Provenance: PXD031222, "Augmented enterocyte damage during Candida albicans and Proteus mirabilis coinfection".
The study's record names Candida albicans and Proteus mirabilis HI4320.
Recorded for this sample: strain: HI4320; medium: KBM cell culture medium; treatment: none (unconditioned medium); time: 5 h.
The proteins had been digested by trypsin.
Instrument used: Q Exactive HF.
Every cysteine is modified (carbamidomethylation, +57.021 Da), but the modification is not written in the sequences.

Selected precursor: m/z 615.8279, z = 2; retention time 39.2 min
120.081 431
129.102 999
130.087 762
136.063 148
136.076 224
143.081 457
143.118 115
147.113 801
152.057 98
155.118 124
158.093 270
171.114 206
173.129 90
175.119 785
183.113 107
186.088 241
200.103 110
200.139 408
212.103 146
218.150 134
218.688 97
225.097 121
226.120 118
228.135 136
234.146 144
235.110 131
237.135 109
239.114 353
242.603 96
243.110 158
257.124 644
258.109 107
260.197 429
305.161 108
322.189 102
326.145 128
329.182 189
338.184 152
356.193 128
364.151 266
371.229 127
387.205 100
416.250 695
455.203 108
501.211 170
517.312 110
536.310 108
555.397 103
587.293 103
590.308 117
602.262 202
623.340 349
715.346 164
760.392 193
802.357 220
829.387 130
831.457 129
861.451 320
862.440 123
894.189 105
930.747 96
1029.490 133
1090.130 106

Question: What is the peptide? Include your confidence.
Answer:
- AANITHSFEIK | high, 99%

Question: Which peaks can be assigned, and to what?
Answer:
y(1) +K 147.113
y(2) +I 260.197
y(4) +FE 536.310
y(5) +S 623.340
y(6) +H 760.392
y(7) +T 861.451
b(2) +AA 143.081
b(3) +N 257.124
y(1)-H2O 129.102
y(1)-NH3 130.087
y(3)-H2O 371.229
b(3)-H2O 239.114
b(6)-H2O 590.308
internal-THS 326.145
internal-NIT 329.182
internal-SFE 364.151
internal-HSFE 501.211
immonium F 120.081

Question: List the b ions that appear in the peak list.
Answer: b2 and b3.

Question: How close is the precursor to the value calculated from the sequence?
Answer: We calculate m/z 615.8275, so the error is +0.7 ppm.